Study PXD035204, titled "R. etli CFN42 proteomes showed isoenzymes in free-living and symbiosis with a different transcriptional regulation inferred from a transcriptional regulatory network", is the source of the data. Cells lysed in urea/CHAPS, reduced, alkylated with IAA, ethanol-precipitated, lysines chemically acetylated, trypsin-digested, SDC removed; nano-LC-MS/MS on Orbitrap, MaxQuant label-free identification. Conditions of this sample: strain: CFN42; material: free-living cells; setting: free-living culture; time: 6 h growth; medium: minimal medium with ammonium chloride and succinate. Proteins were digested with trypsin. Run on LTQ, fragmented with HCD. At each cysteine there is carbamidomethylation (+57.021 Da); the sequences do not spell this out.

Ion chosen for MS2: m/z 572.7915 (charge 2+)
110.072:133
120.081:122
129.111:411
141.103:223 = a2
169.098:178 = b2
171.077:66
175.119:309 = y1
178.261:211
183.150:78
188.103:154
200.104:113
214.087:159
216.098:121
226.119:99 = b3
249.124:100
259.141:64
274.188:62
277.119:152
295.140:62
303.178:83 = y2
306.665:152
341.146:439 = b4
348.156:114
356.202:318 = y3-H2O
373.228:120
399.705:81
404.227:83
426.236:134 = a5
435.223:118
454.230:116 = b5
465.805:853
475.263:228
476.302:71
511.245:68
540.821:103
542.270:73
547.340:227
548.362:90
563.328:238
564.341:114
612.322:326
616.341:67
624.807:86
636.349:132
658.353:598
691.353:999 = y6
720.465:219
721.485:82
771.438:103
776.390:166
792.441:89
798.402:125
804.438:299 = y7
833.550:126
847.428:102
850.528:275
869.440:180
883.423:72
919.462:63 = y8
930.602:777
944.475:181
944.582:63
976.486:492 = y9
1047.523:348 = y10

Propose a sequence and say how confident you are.
PAGDLPYGAQR
Probability correct: 0.99
Other possibilities: -

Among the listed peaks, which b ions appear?
b2, b3, b4 and b5.

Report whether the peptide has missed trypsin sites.
None.

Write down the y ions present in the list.
y1, y2, y6, y7, y8, y9 and y10.